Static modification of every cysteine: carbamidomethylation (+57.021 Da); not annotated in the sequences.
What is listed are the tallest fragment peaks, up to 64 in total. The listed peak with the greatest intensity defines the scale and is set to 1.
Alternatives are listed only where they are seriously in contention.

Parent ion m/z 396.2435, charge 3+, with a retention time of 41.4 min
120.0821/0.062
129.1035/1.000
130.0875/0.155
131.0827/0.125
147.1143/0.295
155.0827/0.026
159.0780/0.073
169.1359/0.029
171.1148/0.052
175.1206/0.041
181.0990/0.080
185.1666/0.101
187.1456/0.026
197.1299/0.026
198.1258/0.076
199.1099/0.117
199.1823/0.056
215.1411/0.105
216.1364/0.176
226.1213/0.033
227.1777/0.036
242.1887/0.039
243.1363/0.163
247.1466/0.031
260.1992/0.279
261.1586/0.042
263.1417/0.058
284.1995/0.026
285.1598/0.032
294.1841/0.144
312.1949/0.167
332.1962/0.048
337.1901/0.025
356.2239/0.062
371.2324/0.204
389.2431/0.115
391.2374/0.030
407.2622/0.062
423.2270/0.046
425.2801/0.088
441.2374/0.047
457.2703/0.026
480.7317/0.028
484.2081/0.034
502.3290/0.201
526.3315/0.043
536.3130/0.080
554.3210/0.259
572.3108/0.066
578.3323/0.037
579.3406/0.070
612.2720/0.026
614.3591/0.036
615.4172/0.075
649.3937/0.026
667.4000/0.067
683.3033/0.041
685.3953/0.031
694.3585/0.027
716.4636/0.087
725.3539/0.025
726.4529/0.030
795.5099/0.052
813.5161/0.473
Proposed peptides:
* ASSKPTIIEIK (0.99)
Mods: none
Backbone bonds with an ion: 8 of 10
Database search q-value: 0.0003
Peaks accounted for:
- y1-18, 129.1035
- y1-17, 130.0875
- a2, 131.0827
- y1, 147.1143
- b2, 159.0780
- y2-18, 242.1887
- y2, 260.1992
- internal PTI-18, 294.1841
- internal PTI, 312.1949
- internal IIE, 356.2239
- y3-18, 371.2324
- y3, 389.2431
- y7^2+, 407.2622
- internal PTII, 425.2801
- internal TIIE, 457.2703
- y4, 502.3290
- internal PTIIE, 554.3210
- b6, 572.3108
- y5, 615.4172
- b7, 685.3953
- y6, 716.4636
- y7-18, 795.5099
- y7, 813.5161

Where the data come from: Protease used: trypsin. Instrument: Orbitrap Fusion Lumos (fragmentation by HCD).